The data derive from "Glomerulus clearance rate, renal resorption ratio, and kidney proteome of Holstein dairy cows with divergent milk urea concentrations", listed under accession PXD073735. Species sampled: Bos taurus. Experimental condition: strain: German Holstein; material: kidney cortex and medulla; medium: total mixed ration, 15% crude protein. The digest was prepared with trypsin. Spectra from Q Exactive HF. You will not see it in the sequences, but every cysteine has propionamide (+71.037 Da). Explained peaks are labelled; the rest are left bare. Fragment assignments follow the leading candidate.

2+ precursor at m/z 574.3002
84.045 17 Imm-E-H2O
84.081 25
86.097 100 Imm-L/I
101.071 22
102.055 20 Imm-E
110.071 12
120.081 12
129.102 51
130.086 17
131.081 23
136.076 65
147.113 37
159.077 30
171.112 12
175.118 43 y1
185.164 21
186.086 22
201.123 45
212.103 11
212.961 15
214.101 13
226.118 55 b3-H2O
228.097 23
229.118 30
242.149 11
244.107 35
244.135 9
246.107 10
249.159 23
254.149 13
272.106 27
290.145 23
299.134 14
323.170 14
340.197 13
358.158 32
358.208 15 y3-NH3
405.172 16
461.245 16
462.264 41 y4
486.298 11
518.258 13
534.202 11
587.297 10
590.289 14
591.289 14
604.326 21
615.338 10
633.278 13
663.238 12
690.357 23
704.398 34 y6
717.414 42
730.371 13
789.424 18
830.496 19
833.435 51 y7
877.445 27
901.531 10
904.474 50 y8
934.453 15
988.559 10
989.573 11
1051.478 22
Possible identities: {"GSVAEEISTVR": "99%"}
Formula: C47H82N14O19
Monoisotopic mass: 1146.5881 Da
Precursor error: -1.9 ppm
Explained intensity: 28%
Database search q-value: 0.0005
From protein: NFX1-type zinc finger-containing protein 1 (ZNFX1, E1BN24)
Residues: 1782-1792
Precursor neutral mass: 1146.586 Da
Order taken from the database: G1-V3, E6-I7, S8-V10